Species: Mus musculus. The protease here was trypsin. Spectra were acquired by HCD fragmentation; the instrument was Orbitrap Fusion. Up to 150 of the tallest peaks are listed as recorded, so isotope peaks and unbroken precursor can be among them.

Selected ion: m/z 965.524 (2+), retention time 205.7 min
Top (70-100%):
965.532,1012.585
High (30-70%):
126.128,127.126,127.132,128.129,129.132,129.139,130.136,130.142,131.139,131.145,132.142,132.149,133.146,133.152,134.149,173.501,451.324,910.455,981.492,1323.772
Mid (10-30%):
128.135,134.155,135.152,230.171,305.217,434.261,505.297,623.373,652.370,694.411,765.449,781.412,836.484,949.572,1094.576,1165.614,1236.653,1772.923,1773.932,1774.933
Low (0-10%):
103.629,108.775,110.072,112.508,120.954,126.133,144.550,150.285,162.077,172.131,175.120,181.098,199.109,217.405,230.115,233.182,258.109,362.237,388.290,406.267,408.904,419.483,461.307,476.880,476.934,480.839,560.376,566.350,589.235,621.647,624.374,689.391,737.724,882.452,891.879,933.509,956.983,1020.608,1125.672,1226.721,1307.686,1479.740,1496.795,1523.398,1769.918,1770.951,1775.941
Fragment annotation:
* 126.128 = tag reporter
* 126.133 = tag reporter
* 127.126 = tag reporter
* 127.132 = tag reporter
* 128.129 = tag reporter
* 128.135 = tag reporter
* 129.132 = tag reporter
* 129.139 = tag reporter
* 130.136 = tag reporter
* 130.142 = tag reporter
* 131.139 = tag reporter
* 131.145 = tag reporter
* 132.142 = tag reporter
* 132.149 = tag reporter
* 133.146 = tag reporter
* 133.152 = tag reporter
* 134.149 = tag reporter
* 134.155 = tag reporter
* 135.152 = tag reporter
* 305.217 = whole tag
* 406.267 = a1
* 434.261 = b1
* 451.324 = y1
* 505.297 = b2
* 566.350 = y2
* 623.373 = y3
* 624.374 = y3 13C
* 652.370 = b3
* 694.411 = y4
* 765.449 = y5
* 781.412 = b4
* 836.484 = y6
* 910.455 = b5
* 949.572 = y7
* 965.532 = prec^2
* 981.492 = b6
* 1020.608 = y8
* 1094.576 = b7
* 1165.614 = b8
* 1236.653 = b9
* 1307.686 = b10
* 1479.740 = b12
* 1496.795 = y12
Peptide matches:
* [TMTpro]-EAFQ[Deamidated]EALAAAGDK[TMTpro] - very high
Modified residues: a TMTpro tag on the N-terminus, deamidation on Q4 and a TMTpro tag on K13
Chemical formula: C73[13C]14H138N16[15N]4O28
Theoretical neutral mass: 1929.0341 Da
Backbone bonds with an ion: 12 of 12
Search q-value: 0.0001
Protein match: Thioredoxin (Txn, P10639)
Precursor neutral mass: 1929.033 Da
Residues whose order the peaks leave open: none